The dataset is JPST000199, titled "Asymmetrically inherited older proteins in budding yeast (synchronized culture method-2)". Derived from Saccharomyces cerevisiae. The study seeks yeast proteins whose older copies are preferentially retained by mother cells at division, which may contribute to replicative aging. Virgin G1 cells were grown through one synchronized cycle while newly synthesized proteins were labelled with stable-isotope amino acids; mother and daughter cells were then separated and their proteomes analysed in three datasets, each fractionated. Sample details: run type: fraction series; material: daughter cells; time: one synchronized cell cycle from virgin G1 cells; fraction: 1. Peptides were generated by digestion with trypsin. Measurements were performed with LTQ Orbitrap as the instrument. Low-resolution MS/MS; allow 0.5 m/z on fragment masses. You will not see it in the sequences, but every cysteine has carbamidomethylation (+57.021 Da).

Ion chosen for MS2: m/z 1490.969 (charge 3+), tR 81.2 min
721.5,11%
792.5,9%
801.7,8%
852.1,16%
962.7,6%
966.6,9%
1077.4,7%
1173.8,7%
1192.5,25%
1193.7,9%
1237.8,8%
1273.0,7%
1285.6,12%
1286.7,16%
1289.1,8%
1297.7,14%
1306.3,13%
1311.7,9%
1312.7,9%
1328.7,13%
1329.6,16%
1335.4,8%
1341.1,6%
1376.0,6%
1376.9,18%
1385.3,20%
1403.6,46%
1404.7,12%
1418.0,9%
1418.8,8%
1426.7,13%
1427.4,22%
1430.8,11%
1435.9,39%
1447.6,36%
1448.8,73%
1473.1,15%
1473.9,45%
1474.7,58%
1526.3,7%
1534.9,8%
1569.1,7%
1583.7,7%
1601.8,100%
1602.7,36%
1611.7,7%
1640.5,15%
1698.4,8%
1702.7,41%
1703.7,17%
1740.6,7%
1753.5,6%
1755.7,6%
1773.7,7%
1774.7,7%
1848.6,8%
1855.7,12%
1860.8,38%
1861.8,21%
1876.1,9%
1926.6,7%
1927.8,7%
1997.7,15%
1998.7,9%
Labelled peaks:
721.5	y7
966.6	y10 +SSA
1192.5	y12 +PE
1403.6	y14 +PN
1601.8	y16 +PT
1702.7	y17 +T
852.1	y17(2+)
1773.7	y18 +A
1860.8	y19 +S
1173.8	y23(2+)
1237.8	y24(2+) +Q
1273.0	y25(2+) +A
1430.8	y28(2+) +EDA
1848.6	y34(2+)
1335.4	b10
1611.7	b12 +FE
1740.6	b13 +E
1855.7	b14 +D
1926.6	b15 +A
1997.7	b16 +A
1306.3	b21(2+)
1385.3	b23(2+) +SA
1435.9	b24(2+) +T
1534.9	b26(2+) +PT
1640.5	b28(2+) +PN
1753.5	b30(2+) +PE
1876.1	b33(2+) +SSA
1376.0	b23-H2O(2+)
1426.7	b24-H2O(2+)
792.5	y8 or y16-H2O(2+)
1193.7	y12 M+1
1404.7	y14 M+1
1602.7	y16 M+1
1703.7	y17 M+1
1774.7	y18 M+1
1861.8	y19 M+1
1927.8	b15 M+1
1998.7	b16 M+1
ID: KNQQNYWDEEFEEDAAQNEEISATPTPNPESSAGADDTSR, secure
Formula: C185H272N52O78; Monoisotopic mass: 4469.8916 Da; Share of listed intensity explained: 59%; Bonds covered: 16 of 39; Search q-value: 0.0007; Species: Saccharomyces cerevisiae